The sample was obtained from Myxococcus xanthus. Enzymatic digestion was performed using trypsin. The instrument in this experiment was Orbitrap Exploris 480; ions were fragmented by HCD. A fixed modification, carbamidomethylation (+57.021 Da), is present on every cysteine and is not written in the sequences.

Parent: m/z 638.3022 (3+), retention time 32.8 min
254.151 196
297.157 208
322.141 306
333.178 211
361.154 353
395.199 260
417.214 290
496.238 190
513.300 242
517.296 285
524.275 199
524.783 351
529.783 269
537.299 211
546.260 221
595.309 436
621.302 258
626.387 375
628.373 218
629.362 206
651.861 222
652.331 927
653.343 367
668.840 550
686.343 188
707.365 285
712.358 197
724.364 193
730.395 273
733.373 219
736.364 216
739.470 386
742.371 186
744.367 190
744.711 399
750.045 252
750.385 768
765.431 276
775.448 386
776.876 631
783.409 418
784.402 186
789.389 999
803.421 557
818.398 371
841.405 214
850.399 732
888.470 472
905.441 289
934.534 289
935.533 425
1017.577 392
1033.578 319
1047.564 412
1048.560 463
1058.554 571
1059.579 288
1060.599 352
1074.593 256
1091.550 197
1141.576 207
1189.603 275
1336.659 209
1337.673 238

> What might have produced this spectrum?
* NVM[+15.9949]SEFMGLVHGVYDAK	confident, 99%

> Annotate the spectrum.
y7 = 789.389; y6 = 652.331; y15^2 = 850.399; y14^2 = 776.876; y10 = 1058.554; y12^2 = 668.840; y8 = 888.470; y5 = 595.309; y15-CH4SO^2 = 818.398; b3 = 361.154; y11 = 1189.603; y10^2 = 529.783; y7^2 = 395.199; y12 iso1 = 1337.673; y3 = 333.178; y12 = 1336.659; b3-CH4SO = 297.157; y13-H2O^2 = 724.364; y4 = 496.238